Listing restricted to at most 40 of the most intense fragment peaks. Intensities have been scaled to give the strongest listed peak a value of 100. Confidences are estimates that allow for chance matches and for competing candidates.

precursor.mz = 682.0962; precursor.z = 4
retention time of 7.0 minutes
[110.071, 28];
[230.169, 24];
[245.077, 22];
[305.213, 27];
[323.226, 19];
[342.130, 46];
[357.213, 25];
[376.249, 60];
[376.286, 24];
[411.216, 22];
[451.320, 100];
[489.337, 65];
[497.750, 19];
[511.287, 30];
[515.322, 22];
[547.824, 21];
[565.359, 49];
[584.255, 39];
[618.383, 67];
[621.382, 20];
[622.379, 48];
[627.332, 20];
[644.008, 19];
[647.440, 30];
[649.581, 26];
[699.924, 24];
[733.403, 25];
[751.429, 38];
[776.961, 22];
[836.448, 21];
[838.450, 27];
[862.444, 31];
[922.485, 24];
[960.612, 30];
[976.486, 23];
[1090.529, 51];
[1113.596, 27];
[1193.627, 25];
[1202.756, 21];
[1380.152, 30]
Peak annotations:
245.077  ED internal
305.213  cleaved tag
342.130  PDE internal
376.249  b1
411.216  y5-NH3 2+
451.320  y1
489.337  b2
565.359  y2
584.255  PDEIE internal
618.383  b3
622.379  y3
733.403  b4
751.429  y4
838.450  y5
862.444  b5
922.485  y6-NH3
976.486  b7
1090.529  b8
Sequences that fit:
#1 [+304.2071]-AIEDEGGNPDEIEITSEGNK[+304.2071]: near certain
Modifications: a TMTpro tag on the N-terminus and a TMTpro tag on K20
Chemical formula: C102[13C]14H187N25[15N]4O45
Theoretical neutral mass: 2724.3587 Da
Precursor mass error: -1.1 ppm
Intensity explained: 59%
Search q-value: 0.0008
From protein: Scaffold attachment factor B1 (SAFB, Q15424)
Species: Homo sapiens
Neutral mass: 2724.356 Da
Order taken from the database: P9-T15

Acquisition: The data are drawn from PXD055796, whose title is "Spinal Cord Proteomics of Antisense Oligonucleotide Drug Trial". The material is from Homo sapiens. The proteins had been digested by trypsin. Precursors were fragmented using HCD; instrument: Orbitrap Astral.